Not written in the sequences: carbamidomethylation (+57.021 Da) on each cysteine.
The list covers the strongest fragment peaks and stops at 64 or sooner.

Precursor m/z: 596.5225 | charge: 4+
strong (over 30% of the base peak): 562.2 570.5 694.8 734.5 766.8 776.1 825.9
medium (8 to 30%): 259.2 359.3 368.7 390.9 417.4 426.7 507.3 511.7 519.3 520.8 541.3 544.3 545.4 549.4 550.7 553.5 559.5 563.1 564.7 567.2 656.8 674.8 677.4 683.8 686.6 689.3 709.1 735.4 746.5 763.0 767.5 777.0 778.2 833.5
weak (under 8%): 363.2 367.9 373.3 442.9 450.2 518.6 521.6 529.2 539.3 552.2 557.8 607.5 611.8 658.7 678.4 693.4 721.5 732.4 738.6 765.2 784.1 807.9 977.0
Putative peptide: HQGVMVGM(+31.99)GQKDSYVGDEAQSK
Posterior probability: 35%
Alternatives: HQGVM(+31.99)VGMGQKDSYVGDEAQSK (prob. 5%)
Precursor neutral mass: 2382.061 Da
Labelled peaks for the first candidate:
562.2,y5
677.4,y6
734.5,y7
367.9,y7²⁺
833.5,y8
417.4,y8²⁺
694.8,b13²⁺
776.1,b14²⁺
544.3,y5-H2O
563.1,y5 isotope
678.4,y6 isotope
735.4,y7 isotope

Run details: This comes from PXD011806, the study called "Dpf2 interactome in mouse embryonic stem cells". Organism: Mus musculus. Peptides were generated by digestion with trypsin. For these measurements the instrument was LTQ Orbitrap Velos and fragmentation was done by CID. Fragments were measured at unit resolution, so match them within 0.5 m/z.